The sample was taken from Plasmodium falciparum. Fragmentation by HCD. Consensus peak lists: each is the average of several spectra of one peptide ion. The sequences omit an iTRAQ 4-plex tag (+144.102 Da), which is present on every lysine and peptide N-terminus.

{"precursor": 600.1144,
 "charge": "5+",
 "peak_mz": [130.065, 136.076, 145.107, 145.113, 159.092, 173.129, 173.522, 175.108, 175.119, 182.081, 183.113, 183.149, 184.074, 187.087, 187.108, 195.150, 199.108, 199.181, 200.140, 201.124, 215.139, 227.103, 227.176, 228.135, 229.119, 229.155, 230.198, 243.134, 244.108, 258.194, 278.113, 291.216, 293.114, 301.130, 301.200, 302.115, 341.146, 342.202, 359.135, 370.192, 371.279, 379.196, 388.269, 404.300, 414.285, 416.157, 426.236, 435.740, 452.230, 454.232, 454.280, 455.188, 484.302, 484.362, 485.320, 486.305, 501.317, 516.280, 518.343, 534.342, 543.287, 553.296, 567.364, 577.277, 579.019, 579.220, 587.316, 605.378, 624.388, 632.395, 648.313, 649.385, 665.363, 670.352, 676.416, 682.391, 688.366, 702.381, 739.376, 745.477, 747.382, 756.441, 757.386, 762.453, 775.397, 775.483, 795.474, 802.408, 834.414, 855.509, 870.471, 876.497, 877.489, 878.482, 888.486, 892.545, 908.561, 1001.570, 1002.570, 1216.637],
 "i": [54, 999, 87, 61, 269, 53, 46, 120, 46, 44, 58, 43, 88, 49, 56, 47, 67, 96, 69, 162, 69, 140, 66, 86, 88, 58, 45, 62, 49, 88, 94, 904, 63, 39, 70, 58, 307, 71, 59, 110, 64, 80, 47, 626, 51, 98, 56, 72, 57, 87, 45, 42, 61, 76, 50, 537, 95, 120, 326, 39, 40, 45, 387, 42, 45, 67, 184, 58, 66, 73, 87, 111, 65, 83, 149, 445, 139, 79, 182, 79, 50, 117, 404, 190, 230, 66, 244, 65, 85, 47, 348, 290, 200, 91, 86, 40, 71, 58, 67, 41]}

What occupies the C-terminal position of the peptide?
Lysine [K].

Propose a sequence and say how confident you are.
LIDIYNPENIVYGGWDINNMNLK
Confidence: secure

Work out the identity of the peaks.
136.08 is imm Y | 145.11 is intact tag | 159.09 is imm W | 230.20 is a1 | 258.19 is b1 | 278.11 is internal-YGG | 291.22 is y1 | 301.13 is internal-GGW | 341.15 is internal-NPE | 342.20 is internal-IDI | 359.14 is internal-GWD | 371.28 is b2 | 404.30 is y2 | 416.16 is internal-GGWD | 454.23 is internal-PENI | 455.19 is internal-NPEN | 486.31 is b3 | 501.32 is y3-NH3 | 518.34 is y3 | 553.30 is y8++ | 649.39 is y4 | 762.45 is b5 | 876.50 is b6 | 877.49 is b6 isotope | 878.48 is b6 2nd isotope | 1216.64 is b9

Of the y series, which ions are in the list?
y1, y2, y3, y4 and y8.

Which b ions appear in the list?
b1, b2, b3, b5, b6 and b9.

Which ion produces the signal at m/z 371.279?
Identity of m/z 371.279: b2 - the first 2 residues (LI), charge 1+.

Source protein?
Inositol-3-phosphate synthase 1 (INO1, Q8I3Y8), residues 148 to 170.